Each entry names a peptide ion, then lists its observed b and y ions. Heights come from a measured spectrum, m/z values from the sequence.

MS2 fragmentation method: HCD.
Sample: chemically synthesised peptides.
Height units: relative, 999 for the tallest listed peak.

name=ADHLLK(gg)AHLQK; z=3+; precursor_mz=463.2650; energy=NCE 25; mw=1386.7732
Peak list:
147.11;390 <y1>
187.07;171 <b2>
263.16;98 <y4²⁺>
275.17;122 <y2>
324.13;658 <b3>
388.26;292 <y3>
419.75;244 <y6²⁺>
432.24;122 <b7²⁺>
437.21;195 <b4>
476.29;878 <y7²⁺>
500.77;341 <b8²⁺>
525.31;268 <y4>
532.83;999 <y8²⁺>
550.30;244 <b5>
557.31;341 <b9²⁺>
596.35;366 <y5>
601.36;999 <y9²⁺>
621.34;707 <b10²⁺>
658.88;146 <y10²⁺>
838.49;98 <y6>
951.57;98 <y7>
//

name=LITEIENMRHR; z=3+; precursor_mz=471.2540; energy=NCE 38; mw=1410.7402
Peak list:
175.12;739 <y1>
227.18;120 <b2>
312.18;180 <y2>
357.18;170 <y5²⁺>
421.71;50 <y6²⁺>
478.25;340 <y7²⁺>
542.77;130 <y8²⁺>
593.29;999 <y9²⁺>
649.84;180 <y10²⁺>
842.40;30 <y6>
//

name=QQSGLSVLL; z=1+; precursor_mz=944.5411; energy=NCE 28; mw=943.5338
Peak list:
245.19;222 <y2>
257.12;755 <b2>
344.16;266 <b3>
344.25;44 <y3>
401.18;355 <b4>
431.29;89 <y4>
514.26;955 <b5>
601.29;533 <b6>
601.39;44 <y6>
688.42;200 <y7>
700.36;999 <b7>
813.45;733 <b8>
//

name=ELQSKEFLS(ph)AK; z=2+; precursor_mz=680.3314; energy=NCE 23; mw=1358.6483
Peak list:
147.11;330 <y1>
218.15;879 <y2>
243.13;420 <b2>
371.19;569 <b3>
385.15;999 <y3>
498.23;360 <y4>
559.27;929 <y9²⁺>
586.32;290 <b5>
615.81;659 <y10²⁺>
645.30;400 <y5>
715.36;519 <b6>
774.34;360 <y6>
862.43;330 <b7>
902.44;370 <y7>
975.51;769 <b8>
989.47;959 <y8>
//

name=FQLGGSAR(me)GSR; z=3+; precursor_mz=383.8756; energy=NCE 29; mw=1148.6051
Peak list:
175.12;50 <y1>
276.13;120 <b2>
280.67;10 <y5²⁺>
319.17;40 <y3>
324.18;10 <y6²⁺>
352.69;30 <y7²⁺>
381.20;440 <y8²⁺>
437.75;999 <y9²⁺>
501.78;190 <y10²⁺>
//

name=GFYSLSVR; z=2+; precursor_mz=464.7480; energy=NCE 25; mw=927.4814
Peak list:
175.12;50 <y1>
205.10;230 <b2>
274.19;30 <y2>
361.22;250 <y3>
362.70;180 <y6²⁺>
368.16;70 <b3>
455.19;30 <b4>
474.30;330 <y4>
561.34;909 <y5>
724.40;999 <y6>
//

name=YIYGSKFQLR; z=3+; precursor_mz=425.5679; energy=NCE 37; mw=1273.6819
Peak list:
175.12;380 <y1>
277.15;40 <b2>
288.20;120 <y2>
346.22;100 <y5²⁺>
389.73;70 <y6²⁺>
416.26;310 <y3>
418.24;150 <y7²⁺>
499.77;110 <y8²⁺>
556.32;40 <y9²⁺>
563.33;999 <y4>
691.42;170 <y5>
778.46;160 <y6>
835.48;370 <y7>
998.54;40 <y8>
//

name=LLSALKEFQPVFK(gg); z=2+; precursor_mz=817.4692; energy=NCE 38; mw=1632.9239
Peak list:
227.18;200 <b2>
261.16;779 <y1>
314.21;80 <b3>
385.24;190 <b4>
408.22;999 <y2>
498.33;70 <b5>
507.29;50 <y3>
604.35;360 <y4>
626.42;40 <b6>
755.47;150 <b7>
902.53;120 <b8>
1030.59;190 <b9>
1136.61;30 <y8>
1226.71;20 <b11>
1407.76;30 <y11>
//

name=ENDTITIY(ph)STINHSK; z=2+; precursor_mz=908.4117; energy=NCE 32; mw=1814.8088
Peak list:
147.11;30 <y1>
234.14;50 <y2>
244.09;60 <b2>
359.12;120 <b3>
371.20;150 <y3>
460.17;210 <b4>
485.25;230 <y4>
573.25;60 <b5>
598.33;100 <y5>
622.29;100 <y10²⁺>
678.83;40 <y11²⁺>
699.38;70 <y6>
786.41;200 <y7>
1029.44;509 <y8>
1142.52;250 <y9>
1243.57;999 <y10>
1356.66;170 <y11>
//

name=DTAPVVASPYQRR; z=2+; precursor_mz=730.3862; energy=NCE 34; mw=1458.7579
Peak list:
175.12;190 <y1>
217.08;90 <b2>
288.12;40 <b3>
331.22;10 <y2>
385.17;90 <b4>
403.72;40 <y6²⁺>
439.24;40 <y7²⁺>
484.24;50 <b5>
488.77;70 <y8²⁺>
538.30;10 <y9²⁺>
583.31;20 <b6>
586.83;639 <y10²⁺>
622.34;170 <y4>
672.87;999 <y12²⁺>
719.39;60 <y5>
806.43;50 <y6>
877.46;80 <y7>
976.53;40 <y8>
1075.60;10 <y9>
1172.65;40 <y10>
1285.65;10 <b12>
//

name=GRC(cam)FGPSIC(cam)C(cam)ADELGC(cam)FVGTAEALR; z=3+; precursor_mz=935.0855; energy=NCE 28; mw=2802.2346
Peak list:
175.12;140 <y1>
359.24;100 <y3>
438.21;40 <b8²⁺>
488.28;110 <y4>
521.23;100 <b4>
559.32;110 <y5>
578.25;130 <b5>
660.37;120 <y6>
675.30;40 <b6>
717.39;999 <y7>
755.80;100 <b13²⁺>
762.34;70 <b7>
816.46;440 <y8>
840.85;40 <b15²⁺>
875.42;300 <b8>
920.87;30 <b16²⁺>
963.53;370 <y9>
1035.45;120 <b9>
1123.56;200 <y10>
1180.58;839 <y11>
1293.66;200 <y12>
1381.54;70 <b12>
1422.70;70 <y13>
1510.59;100 <b13>
1537.73;40 <y14>
1608.77;40 <y15>
1680.69;50 <b15>
//

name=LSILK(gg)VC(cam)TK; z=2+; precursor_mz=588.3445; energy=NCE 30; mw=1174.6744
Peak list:
147.11;80 <y1>
201.12;330 <b2>
248.16;100 <y2>
314.21;160 <b3>
375.20;40 <y5²⁺>
408.19;280 <y3>
427.29;40 <b4>
431.74;310 <y6²⁺>
488.29;390 <y7²⁺>
507.26;509 <y4>
531.80;200 <y8²⁺>
669.43;60 <b5>
749.40;909 <y5>
768.50;50 <b6>
862.48;999 <y6>
928.53;20 <b7>
975.57;370 <y7>
1029.58;20 <b8>
1062.60;300 <y8>
//